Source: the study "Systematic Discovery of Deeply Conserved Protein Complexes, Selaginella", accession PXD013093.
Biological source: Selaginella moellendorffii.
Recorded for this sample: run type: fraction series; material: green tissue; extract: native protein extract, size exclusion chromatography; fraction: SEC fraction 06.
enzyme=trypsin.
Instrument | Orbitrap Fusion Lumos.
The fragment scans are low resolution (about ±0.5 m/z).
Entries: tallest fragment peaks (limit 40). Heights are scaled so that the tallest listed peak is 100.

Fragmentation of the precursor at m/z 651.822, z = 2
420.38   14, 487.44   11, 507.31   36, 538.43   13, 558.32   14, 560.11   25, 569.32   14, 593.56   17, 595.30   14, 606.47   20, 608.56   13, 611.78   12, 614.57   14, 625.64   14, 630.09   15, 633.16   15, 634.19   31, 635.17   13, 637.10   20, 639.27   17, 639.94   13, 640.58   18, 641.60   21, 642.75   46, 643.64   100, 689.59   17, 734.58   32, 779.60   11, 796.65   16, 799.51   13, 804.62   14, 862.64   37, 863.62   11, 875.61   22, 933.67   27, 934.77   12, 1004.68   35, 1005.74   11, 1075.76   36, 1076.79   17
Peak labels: 487.44 y4, 558.32 y5, 689.59 y6, 804.62 y7, 875.61 y8, 1004.68 y9, 1075.76 y10, 538.43 y10(2+), 614.57 b6, 799.51 b8-NH3, 642.75 precursor-H2O(2+), 1005.74 y9 M+1, 1076.79 y10 M+1
Possible sequences: {"NLAEADMAPDKK": 0.99}
Mods: none
Explained intensity: 31%
Cleavages seen: 7 of 11
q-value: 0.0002
Precursor neutral mass: 1301.629 Da
Order taken from the database: N1-L2, P9-K12